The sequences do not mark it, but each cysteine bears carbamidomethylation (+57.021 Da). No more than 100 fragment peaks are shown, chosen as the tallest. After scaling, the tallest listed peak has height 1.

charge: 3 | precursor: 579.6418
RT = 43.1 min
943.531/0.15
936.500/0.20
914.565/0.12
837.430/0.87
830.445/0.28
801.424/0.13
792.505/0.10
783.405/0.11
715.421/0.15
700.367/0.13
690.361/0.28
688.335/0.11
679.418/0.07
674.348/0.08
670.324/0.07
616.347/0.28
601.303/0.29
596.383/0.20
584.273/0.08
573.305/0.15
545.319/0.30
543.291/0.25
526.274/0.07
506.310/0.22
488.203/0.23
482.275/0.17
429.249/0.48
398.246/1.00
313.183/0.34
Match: VTPEFNLVFFNPNAK, very likely, 90%
Molecular formula: C83H121N19O22
Calculated mass: 1735.8934 Da
Precursor mass error: +5.9 ppm
Share of listed intensity explained: 42%
Bond coverage: 6 of 14
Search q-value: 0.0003
Precursor neutral mass: 1735.904 Da
Residues whose order the peaks leave open: V1-N6, P12-K15
Fragment matches: 429.249 [y4] | 543.291 [y5] | 601.303 [internal PEFNL] | 670.324 [b6-H2O] | 688.335 [b6] | 690.361 [y6] | 700.367 [internal PEFNLV] | 783.405 [b7-H2O] | 801.424 [b7] | 837.430 [y7] | 936.500 [y8]
Apparently also in the isolation window: IAQIIGPVLDVAFPPGK, 3+, precursor 579.01. Ions: 596.383 [b6] | 616.347 [y6] | 715.421 [y7] | 792.505 [b8] | 830.445 [y8] | 943.531 [y9]

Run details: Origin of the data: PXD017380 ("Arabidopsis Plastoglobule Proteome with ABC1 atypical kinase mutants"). In terms of species, the sample is from Arabidopsis thaliana. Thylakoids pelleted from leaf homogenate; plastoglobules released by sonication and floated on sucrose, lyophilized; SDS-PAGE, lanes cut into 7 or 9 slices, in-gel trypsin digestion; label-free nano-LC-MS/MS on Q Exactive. Recorded for this sample: strain: Col-0; time: 2.5 weeks growth; medium: soil, 16 hour photoperiod. Proteolysis was carried out with trypsin. MS instrument: Q Exactive.